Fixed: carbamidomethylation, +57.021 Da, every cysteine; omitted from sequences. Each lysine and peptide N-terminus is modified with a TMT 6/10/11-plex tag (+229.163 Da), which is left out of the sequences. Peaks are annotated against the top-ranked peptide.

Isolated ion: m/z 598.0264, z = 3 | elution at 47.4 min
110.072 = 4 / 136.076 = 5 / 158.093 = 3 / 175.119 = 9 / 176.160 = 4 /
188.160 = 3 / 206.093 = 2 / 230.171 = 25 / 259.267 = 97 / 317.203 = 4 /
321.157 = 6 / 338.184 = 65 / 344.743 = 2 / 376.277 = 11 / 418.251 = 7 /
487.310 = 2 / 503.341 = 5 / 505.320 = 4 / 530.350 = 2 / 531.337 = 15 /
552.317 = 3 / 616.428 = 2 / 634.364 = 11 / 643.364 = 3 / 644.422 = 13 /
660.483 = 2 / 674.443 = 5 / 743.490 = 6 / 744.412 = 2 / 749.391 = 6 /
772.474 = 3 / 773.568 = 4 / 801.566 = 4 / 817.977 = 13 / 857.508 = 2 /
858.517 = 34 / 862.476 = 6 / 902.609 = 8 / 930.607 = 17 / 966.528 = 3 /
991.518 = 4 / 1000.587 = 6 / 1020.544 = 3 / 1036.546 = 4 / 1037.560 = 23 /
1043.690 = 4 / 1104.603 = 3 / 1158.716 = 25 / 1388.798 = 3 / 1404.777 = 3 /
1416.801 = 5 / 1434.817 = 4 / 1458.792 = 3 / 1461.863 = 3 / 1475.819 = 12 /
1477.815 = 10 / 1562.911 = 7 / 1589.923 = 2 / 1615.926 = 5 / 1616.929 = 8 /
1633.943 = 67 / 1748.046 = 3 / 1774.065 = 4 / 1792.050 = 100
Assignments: 376.277 y1 +K | 505.320 y2 +E | 634.364 y3 +E | 749.391 y4 +D | 862.476 y5 +L | 991.518 y6 +E | 1104.603 y7 +L | 1461.863 y8 +K | 344.743 b2(2+) +TK | 801.566 b3 +L | 930.607 b4 +E | 1043.690 b5 +L | 1158.716 b6 +D | 1416.801 b8 +EE | 487.310 y2-H2O | 660.483 a2 | 773.568 a3 | 902.609 a4 | 230.171 intact tag
Best match: TKLELDEEK
Conf.: high, 99%
Alternatives: n/a
Mods: only the fixed ones | Calculated monoisotopic mass: 1791.0598 Da | Precursor mass error: -1.4 ppm | Intensity explained: 20% | Bond coverage: 8 of 8 | Precursor neutral mass: 1791.057 Da | Residues whose order the peaks leave open: none
Likely co-fragmented peptide: STIIVDYR (2+), giving 175.119 y1 | 338.184 y2 | 418.251 b2 | 531.337 b3 | 644.422 b4 | 743.490 b5 | 858.517 b6

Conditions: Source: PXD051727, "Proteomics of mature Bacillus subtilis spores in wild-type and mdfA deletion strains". Sample from Bacillus subtilis PY79. Recorded for this sample: strain: PY79; material: mature spores; extract: high pH reversed-phase peptide fraction; fraction: 3. Digestion protease: trypsin. Spectra were acquired on Orbitrap Fusion.